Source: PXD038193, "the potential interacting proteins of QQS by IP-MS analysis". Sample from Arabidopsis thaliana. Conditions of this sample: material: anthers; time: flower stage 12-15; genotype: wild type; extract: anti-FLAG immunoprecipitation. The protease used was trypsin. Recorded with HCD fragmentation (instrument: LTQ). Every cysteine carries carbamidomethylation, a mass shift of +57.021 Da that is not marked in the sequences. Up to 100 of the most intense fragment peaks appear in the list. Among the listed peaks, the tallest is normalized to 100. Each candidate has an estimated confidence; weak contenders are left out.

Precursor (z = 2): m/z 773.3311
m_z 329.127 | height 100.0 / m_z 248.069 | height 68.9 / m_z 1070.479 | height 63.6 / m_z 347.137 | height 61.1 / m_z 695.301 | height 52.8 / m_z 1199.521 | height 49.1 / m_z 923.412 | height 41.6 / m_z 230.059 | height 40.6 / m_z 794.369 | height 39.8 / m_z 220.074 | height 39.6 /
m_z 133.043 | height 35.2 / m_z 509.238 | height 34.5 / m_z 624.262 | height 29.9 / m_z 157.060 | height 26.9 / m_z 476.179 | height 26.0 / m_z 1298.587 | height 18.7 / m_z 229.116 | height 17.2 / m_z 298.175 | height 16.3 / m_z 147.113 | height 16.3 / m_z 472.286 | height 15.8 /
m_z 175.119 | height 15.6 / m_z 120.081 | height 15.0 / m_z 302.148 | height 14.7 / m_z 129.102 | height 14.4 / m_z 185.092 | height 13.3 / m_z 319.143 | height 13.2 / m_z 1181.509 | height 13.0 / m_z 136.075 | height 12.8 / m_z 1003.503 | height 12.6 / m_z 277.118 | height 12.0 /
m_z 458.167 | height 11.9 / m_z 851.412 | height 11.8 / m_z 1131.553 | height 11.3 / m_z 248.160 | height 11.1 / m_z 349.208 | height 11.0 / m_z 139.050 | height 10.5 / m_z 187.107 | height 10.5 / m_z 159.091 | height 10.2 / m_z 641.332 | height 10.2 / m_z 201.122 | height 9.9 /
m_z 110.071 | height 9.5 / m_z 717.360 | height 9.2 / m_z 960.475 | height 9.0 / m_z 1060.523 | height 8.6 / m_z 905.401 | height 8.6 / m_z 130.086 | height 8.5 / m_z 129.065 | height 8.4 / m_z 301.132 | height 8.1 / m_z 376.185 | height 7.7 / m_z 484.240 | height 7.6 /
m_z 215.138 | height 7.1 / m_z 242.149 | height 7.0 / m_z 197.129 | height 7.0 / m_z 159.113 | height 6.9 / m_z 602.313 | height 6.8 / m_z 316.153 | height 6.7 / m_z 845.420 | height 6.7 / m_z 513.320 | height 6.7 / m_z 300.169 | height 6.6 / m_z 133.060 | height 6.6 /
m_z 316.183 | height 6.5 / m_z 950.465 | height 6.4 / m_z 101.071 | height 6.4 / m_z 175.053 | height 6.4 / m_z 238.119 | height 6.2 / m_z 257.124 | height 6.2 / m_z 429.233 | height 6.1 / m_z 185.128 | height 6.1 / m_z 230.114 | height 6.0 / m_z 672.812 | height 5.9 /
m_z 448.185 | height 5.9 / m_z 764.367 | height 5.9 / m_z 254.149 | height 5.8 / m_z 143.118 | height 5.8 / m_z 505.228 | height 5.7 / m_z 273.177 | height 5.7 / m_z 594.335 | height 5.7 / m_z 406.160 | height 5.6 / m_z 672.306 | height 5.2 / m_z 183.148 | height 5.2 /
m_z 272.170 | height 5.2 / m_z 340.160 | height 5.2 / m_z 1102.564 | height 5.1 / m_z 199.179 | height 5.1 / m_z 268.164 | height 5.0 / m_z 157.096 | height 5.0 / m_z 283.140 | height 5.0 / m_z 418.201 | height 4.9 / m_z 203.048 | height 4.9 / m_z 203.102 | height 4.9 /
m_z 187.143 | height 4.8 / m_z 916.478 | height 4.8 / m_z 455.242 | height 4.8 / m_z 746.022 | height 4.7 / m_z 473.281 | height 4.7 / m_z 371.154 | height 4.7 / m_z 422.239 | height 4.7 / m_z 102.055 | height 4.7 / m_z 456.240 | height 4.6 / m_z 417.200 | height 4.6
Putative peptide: CSVEFEVADCTTK
Confidence: 0.99
Precursor mass error: -0.7 ppm
Peak assignments: 102.06 (imm E), 120.08 (imm F), 129.10 (y1-18), 130.09 (y1-17), 133.04 (a1), 147.11 (y1), 159.11 (internal SV-28), 185.09 (internal TT-18), 187.11 (internal SV), 201.12 (internal VE-28), 203.10 (internal TT), 220.07 (a2), 229.12 (internal VE), 230.06 (b2-18), 248.07 (b2), 248.16 (y2), 277.12 (internal EF), 319.14 (a3), 329.13 (b3-18), 347.14 (b3), 349.21 (y3), 376.19 (internal VEF), 406.16 (internal EFE), 448.19 (a4), 458.17 (b4-18), 476.18 (b4), 505.23 (internal VEFE), 509.24 (y4), 624.26 (y5), 695.30 (y6), 794.37 (y7), 905.40 (y8-18), 923.41 (y8), 1070.48 (y9), 1181.51 (y10-18), 1199.52 (y10), 1298.59 (y11)